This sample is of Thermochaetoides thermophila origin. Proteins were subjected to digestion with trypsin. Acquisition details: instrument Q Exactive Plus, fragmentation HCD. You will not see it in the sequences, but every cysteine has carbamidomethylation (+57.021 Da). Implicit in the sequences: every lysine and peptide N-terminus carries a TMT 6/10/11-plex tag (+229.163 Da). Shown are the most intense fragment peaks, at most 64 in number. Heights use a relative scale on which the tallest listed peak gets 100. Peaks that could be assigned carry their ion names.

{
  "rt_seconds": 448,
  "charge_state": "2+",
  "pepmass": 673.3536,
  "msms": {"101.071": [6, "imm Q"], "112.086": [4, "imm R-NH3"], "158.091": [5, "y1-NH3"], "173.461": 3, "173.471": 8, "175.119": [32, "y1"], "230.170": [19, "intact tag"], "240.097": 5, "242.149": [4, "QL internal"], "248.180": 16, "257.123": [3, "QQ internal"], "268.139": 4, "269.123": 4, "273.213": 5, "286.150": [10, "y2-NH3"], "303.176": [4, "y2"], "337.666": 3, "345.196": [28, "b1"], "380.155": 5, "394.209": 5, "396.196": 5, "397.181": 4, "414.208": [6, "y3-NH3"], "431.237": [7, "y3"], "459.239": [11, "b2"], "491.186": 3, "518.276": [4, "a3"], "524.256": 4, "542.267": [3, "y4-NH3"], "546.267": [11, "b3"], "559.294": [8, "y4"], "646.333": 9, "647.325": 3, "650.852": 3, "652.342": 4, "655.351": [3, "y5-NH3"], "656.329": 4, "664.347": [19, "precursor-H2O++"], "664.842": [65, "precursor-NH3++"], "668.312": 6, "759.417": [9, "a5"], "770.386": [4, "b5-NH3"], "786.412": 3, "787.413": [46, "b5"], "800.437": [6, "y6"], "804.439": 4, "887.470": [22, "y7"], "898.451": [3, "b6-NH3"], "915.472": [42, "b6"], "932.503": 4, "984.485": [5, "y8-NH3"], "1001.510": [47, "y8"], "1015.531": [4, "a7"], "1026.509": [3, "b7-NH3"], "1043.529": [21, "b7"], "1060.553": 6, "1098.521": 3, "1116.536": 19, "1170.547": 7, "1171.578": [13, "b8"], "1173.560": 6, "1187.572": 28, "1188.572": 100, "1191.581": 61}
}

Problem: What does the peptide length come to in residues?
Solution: It contains 9 residues.

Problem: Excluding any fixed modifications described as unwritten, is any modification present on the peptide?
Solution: No, none.

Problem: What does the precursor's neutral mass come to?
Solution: The value is 1344.693 Da, the product of (m/z − 1.00728) and 2.

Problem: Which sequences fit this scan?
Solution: DNSQLQQQR (confidence 99%)

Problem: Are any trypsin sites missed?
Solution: Count: 0.